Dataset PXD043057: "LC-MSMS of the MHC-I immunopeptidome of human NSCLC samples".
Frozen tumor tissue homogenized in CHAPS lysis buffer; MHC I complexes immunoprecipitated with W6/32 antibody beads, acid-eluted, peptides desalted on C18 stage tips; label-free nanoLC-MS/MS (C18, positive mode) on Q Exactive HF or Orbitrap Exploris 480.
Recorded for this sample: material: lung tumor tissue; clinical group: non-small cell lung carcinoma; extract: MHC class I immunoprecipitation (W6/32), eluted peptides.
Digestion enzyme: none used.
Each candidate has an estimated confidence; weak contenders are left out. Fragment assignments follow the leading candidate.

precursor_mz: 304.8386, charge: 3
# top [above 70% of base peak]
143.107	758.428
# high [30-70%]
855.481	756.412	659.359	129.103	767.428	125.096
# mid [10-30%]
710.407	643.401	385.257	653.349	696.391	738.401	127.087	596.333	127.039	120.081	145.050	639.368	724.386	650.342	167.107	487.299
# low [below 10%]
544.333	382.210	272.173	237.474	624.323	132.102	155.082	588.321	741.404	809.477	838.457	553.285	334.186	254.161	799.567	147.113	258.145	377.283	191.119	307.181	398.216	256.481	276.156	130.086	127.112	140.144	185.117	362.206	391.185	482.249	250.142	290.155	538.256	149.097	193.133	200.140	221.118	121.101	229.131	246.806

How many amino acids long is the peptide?
Peptide length = 9 residues.

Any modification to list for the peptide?
The answer is no.

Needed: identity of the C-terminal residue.
V, that is, valine.

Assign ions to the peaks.
mz,ion
487.299,y5
643.401,y6
758.428,y7
855.481,y8
155.082,b2
653.349,b6
724.386,b7
398.216,b8^2
741.404,y7-NH3
838.457,y8-NH3
127.087,a2
696.391,a7

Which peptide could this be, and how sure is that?
* GPDRARAAV 99%

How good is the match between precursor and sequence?
The calculated m/z comes out at 304.8385, for an error of +0.3 ppm.

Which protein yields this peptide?
Cdc42 effector protein 4 (CDC42EP4, Q9H3Q1), residues 327 to 335.

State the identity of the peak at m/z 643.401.
That peak, m/z 643.401, is y6: the last 6 residues (RARAAV), charge 1+.